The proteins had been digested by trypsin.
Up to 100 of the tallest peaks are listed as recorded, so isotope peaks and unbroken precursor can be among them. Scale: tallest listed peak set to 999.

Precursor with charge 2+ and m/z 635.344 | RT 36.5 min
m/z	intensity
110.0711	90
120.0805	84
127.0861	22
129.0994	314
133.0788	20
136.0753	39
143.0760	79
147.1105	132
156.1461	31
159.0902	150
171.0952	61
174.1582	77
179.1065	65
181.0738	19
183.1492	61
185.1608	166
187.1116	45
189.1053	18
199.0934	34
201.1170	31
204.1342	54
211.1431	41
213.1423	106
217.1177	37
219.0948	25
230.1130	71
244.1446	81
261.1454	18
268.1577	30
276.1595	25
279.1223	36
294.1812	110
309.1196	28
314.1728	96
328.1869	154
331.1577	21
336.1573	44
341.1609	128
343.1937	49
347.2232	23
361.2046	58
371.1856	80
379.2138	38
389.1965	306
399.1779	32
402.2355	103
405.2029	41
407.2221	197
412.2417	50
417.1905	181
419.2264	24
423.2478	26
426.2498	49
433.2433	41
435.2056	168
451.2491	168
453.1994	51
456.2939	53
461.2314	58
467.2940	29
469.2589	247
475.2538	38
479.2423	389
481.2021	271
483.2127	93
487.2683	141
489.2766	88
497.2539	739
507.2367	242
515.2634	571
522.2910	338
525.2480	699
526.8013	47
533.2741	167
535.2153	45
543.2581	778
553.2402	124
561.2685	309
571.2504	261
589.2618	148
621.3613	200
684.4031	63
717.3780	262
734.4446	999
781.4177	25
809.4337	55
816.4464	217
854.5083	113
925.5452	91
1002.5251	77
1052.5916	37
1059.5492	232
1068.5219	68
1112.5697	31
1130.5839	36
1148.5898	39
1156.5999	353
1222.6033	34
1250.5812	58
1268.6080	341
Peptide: IPGWVVESPTGK - 0.90
PTMs: none | Elemental formula: C59H92N14O17 | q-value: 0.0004 | Residues the ladder does not order: V6-E7, P9-T10
Ions assigned: y1 (147.11), immonium W (159.09), a2 (183.15), y2 (204.13), b2 (211.14), y4 (402.24), y7 (717.38), b7 (781.42), y8 (816.45), y9 (1002.53), y10 (1059.55), y11 (1156.60)